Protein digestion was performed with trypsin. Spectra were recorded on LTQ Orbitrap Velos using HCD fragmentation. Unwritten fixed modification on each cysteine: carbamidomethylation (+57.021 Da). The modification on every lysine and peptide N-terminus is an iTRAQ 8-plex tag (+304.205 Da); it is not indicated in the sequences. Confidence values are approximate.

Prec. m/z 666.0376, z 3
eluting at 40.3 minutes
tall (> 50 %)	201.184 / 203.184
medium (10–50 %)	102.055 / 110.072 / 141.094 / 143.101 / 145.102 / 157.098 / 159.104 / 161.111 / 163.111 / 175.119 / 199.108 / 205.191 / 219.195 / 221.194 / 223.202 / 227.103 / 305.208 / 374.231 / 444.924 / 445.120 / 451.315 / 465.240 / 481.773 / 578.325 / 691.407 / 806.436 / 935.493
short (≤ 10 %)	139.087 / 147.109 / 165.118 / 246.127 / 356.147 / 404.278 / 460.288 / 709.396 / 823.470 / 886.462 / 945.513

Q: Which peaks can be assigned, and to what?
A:
  451.315 y1
  709.396 y3
  935.493 y5
  465.240 b1
  578.325 b2
  691.407 b3
  806.436 b4
  481.773 b5^2
  945.513 b5-NH3
  356.147 internal PEE
  102.055 imm(E)
  305.208 cleaved tag

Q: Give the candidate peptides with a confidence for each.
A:
- CLLDRVPEEEK, near certain, 99%

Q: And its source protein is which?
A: Protein arginine N-methyltransferase 5 (Prmt5, A6KGU5, Rattus norvegicus), residues 344 to 354; number of other genes with the same peptide: 1.